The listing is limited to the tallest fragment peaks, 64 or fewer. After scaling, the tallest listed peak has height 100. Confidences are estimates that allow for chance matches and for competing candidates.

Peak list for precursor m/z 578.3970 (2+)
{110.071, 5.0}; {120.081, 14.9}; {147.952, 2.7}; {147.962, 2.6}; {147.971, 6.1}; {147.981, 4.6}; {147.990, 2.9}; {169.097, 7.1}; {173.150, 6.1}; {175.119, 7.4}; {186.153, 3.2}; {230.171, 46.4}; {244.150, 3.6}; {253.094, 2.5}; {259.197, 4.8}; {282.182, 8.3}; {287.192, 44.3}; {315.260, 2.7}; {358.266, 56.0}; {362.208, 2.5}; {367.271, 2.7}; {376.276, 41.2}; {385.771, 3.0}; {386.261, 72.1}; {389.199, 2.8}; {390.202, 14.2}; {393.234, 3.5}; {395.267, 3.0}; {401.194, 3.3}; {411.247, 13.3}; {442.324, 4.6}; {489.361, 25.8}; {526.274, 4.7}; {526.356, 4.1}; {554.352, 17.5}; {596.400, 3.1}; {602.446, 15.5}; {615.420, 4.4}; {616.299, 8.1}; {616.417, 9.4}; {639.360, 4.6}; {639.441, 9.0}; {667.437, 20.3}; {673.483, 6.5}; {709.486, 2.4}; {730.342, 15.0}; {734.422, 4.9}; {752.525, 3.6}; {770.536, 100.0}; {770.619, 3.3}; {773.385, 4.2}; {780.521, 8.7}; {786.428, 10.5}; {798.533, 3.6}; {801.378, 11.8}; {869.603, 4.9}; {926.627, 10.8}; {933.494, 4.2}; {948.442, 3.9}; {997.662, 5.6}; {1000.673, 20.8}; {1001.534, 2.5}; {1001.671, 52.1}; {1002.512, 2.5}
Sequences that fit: {"(tmt)-GVPALLK(tmt)": 0.65, "(tmt)-VGPALLK(tmt)": 0.10}
Marked peaks under the best match:
m/z 376.276: y1 +K(tmt)
m/z 489.361: y2 +L
m/z 602.446: y3 +L
m/z 673.483: y4 +A
m/z 770.536: y5 +P
m/z 385.771: y5^2
m/z 869.603: y6 +V
m/z 287.192: b1 +(tmt)-G
m/z 386.261: b2 +V
m/z 554.352: b4 +PA
m/z 667.437: b5 +L
m/z 780.521: b6 +L
m/z 259.197: a1
m/z 358.266: a2
m/z 526.356: a4
m/z 639.441: a5
m/z 752.525: a6
m/z 169.097: int PA
m/z 282.182: int PAL
m/z 395.267: int PALL
m/z 230.171: whole tag

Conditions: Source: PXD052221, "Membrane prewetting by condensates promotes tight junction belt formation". The sample originates from Canis lupus familiaris. enzyme=trypsin. The mass spectrometer was Orbitrap Fusion Lumos.